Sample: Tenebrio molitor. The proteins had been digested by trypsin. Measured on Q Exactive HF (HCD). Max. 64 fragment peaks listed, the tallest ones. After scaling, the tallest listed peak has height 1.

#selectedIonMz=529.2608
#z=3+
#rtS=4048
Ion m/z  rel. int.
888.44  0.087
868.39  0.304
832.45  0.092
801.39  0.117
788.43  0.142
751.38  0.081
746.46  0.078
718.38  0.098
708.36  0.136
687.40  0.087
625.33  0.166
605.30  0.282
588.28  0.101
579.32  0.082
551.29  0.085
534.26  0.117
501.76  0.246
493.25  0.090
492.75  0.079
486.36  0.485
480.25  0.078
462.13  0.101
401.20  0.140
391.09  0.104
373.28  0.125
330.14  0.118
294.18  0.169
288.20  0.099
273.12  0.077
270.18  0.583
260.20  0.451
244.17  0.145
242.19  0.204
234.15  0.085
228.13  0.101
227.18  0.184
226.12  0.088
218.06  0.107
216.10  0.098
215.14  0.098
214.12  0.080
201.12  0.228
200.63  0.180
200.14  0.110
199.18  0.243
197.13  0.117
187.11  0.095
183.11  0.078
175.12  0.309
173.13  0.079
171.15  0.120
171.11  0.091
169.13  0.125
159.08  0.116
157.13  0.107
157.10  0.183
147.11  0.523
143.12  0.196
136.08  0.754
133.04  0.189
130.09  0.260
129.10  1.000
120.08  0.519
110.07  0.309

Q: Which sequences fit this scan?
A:
1. NKQYAIC[Carbamidomethyl]DDALFK (99%)

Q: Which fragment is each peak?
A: imm F (120.08); y1-H2O (129.10); y1-NH3 (130.09); imm C(cam) (133.04); imm Y (136.08); y1 (147.11); b2-NH3 (226.12); y2 (294.18); int. C[Carbamidomethyl]DD (391.09); int. C[Carbamidomethyl]DDA (462.13); b4 (534.26); b5-NH3 (588.28); b5 (605.30); y6 (708.36); b6 (718.38); y7 (868.39)